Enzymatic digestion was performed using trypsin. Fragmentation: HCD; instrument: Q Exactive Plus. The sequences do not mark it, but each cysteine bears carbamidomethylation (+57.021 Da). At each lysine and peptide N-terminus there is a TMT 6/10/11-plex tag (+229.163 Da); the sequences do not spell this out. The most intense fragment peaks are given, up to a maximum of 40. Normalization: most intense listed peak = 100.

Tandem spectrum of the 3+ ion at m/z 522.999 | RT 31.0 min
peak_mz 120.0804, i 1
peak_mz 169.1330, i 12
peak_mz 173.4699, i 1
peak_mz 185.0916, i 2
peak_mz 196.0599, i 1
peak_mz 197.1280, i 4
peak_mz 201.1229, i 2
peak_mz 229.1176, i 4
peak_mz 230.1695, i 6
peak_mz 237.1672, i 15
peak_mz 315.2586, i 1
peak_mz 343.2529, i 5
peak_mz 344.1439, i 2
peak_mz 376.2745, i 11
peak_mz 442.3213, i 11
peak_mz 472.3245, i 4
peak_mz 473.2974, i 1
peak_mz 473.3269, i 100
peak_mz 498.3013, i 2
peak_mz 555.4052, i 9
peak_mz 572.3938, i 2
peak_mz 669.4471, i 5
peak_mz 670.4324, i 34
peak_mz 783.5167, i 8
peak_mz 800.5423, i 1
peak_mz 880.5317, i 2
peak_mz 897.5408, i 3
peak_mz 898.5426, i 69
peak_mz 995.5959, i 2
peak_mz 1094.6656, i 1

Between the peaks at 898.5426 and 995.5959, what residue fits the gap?
The difference is 97.0533, which corresponds to proline (P), residue mass 97.0528.

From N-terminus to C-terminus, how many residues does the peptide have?
Peptide length = 10 residues.

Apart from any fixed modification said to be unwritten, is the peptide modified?
No, none to report.

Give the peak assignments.
376.2745: y(1) +K
473.3269: y(2) +P
237.1672: y(2)(2+)
572.3938: y(3) +V
669.4471: y(4) +P
343.2529: b(1) +L
442.3213: b(2) +V
555.4052: b(3) +I
670.4324: b(4) +D
783.5167: b(5) +L
898.5426: b(6) +D
995.5959: b(7) +P
1094.6656: b(8) +V
880.5317: b(6)-H2O
315.2586: a(1)
169.1330: internal-PV-CO
197.1280: internal-PV
201.1229: internal-ID-CO
229.1176: internal-ID
344.1439: internal-DLD
230.1695: intact tag

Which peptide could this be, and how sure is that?
LVIDLDPVPK
Match confidence: 0.99

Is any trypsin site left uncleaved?
No missed cleavages.

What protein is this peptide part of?
Phosphopantothenate-cysteine ligase-like protein (CTHT_0012610, G0S176, Chaetomium thermophilum), residues 256 to 265.

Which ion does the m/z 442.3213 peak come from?
What appears at m/z 442.3213 is b(2), namely the first 2 residues (LV), charge 1+.

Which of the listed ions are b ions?
b1, b2, b3, b4, b5, b6, b7 and b8.